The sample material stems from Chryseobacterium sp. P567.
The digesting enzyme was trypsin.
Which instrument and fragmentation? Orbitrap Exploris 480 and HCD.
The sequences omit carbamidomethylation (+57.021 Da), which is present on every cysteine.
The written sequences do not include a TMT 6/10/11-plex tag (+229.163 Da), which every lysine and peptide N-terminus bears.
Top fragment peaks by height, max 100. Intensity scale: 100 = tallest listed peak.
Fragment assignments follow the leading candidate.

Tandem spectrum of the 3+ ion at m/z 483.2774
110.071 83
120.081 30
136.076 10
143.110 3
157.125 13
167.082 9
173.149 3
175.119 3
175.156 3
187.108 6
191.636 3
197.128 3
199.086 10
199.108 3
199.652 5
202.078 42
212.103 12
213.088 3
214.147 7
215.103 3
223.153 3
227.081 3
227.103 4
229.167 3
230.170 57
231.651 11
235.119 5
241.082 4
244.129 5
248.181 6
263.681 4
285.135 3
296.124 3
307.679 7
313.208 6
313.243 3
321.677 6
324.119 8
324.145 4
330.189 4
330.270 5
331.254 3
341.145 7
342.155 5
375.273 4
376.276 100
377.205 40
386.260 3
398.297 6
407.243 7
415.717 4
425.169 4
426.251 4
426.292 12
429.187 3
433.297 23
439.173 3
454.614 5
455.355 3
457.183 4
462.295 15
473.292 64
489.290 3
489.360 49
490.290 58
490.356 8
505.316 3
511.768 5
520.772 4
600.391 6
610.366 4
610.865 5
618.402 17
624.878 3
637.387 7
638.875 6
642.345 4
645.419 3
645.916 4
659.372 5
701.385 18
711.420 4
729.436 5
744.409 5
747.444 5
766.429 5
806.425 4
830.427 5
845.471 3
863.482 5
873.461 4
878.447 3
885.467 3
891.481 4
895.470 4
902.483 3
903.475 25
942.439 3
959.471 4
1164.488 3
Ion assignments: {"230.170": "cleaved tag", "341.145": "internal PNE", "376.276": "y1", "377.205": "b1", "426.292": "b2-CH4SO", "462.295": "a2", "489.360": "y2", "490.290": "b2", "600.391": "y3-H2O", "618.402": "y3", "637.387": "b4-CH4SO", "701.385": "b4", "729.436": "y4-H2O", "747.444": "y4", "766.429": "b5-CH4SO", "830.427": "b5", "895.470": "b6-CH4SO", "942.439": "b6-NH3", "959.471": "b6"}
Peptide matches:
1. M[Oxidation]IPNEEIK: very high, 98%
PTMs: oxidation on M1; Formula: C58[13C]8H112N12[15N]2O19S; Error: -3.7 ppm; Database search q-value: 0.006; From protein: SRPBCC domain-containing protein (EU348_09795, A0A411DM68); Position in protein: 67-74; Precursor neutral mass: 1446.810 Da; Stretches of unproven order: P3-N4